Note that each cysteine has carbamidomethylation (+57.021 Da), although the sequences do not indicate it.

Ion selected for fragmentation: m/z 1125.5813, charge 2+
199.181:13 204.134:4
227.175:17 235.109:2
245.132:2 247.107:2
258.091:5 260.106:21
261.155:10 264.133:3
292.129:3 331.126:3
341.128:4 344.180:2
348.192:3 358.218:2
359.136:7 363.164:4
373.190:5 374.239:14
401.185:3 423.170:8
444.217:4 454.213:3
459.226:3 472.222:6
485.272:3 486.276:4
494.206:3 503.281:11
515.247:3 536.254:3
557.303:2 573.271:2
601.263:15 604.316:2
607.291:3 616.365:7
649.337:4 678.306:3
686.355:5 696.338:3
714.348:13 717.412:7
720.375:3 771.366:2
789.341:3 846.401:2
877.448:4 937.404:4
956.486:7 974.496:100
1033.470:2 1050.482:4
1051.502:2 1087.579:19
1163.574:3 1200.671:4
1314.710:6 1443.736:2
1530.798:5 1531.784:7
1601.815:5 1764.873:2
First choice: LIMQYASENIIPCTLELGGK
Posterior probability: 99%
Modifications: only the fixed ones
Chemical formula: C99H164N24O31S2
Monoisotopic mass: 2249.1436 Da
Error: +2.0 ppm
Cleavages seen: 17 of 19
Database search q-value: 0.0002
Residues the ladder does not order: G19-K20
Ion assignments: [(204.134, "y2"), (261.155, "y3"), (374.239, "y4"), (503.281, "y5"), (616.365, "y6"), (717.412, "y7"), (877.448, "y8"), (974.496, "y9"), (1087.579, "y10"), (1200.671, "y11"), (1314.710, "y12"), (1443.736, "y13"), (1530.798, "y14"), (1601.815, "y15"), (1764.873, "y16"), (227.175, "b2"), (358.218, "b3"), (486.276, "b4"), (649.337, "b5"), (720.375, "b6"), (1050.482, "b9"), (1163.574, "b10"), (485.272, "y5-H2O"), (956.486, "y9-H2O"), (1033.470, "b9-NH3"), (199.181, "a2"), (235.109, "int. YA"), (245.132, "int. IM"), (258.091, "int. PC"), (260.106, "int. MQ"), (264.133, "int. QY-CO"), (292.129, "int. QY"), (331.126, "int. SEN"), (341.128, "int. PCT-H2O"), (344.180, "int. TLE"), (359.136, "int. PCT"), (363.164, "int. QYA"), (373.190, "int. IMQ"), (423.170, "int. MQY"), (472.222, "int. IPCT"), (494.206, "int. MQYA"), (536.254, "int. IMQY"), (601.263, "int. PCTLE"), (714.348, "int. PCTLEL")]

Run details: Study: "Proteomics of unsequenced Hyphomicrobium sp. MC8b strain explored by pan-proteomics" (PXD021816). Organism of origin: Hyphomicrobium sp. MC8b. Recorded for this sample: strain: MC8b; material: cells; medium: mineral minimal medium; time: exponential phase; genome: PRJEB40967. Cleaved with trypsin. The spectra were recorded on Q Exactive HF.